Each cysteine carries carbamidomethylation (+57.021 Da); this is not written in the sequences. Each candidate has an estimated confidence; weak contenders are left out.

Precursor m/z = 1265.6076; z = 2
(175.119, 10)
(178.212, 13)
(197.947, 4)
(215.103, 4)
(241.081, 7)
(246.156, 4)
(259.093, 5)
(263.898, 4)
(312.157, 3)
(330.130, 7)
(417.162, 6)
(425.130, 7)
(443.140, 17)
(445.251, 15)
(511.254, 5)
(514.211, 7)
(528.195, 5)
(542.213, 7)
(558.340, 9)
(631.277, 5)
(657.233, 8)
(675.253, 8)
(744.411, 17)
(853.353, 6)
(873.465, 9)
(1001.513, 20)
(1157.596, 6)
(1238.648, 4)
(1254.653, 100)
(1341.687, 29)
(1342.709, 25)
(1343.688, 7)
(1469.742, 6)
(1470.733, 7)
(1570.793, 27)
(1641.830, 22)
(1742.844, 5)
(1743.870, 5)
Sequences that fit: {"EESDVDLTATQSPGVQEWLAQAR": "99%"}
Modified residues: none; Theoretical neutral mass: 2529.1983 Da; Mass error: +0.9 ppm; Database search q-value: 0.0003
Peak labels: 175.119: y1, 215.103: DV internal, 241.081: b2-H2O, 246.156: y2, 259.093: b2, 330.130: DVD internal, 417.162: SDVD internal, 443.140: b4-H2O, 445.251: y4, 542.213: b5-H2O, 558.340: y5, 657.233: b6-H2O, 675.253: b6, 744.411: y6, 873.465: y7, 1001.513: y8, 1157.596: y10, 1254.653: y11, 1341.687: y12, 1469.742: y13, 1470.733: y13 iso1, 1570.793: y14, 1641.830: y15

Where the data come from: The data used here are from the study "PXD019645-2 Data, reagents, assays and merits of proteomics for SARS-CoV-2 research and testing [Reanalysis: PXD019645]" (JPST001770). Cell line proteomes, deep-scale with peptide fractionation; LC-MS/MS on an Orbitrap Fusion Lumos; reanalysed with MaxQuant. The protease here was trypsin. Instrument = Orbitrap Fusion Lumos.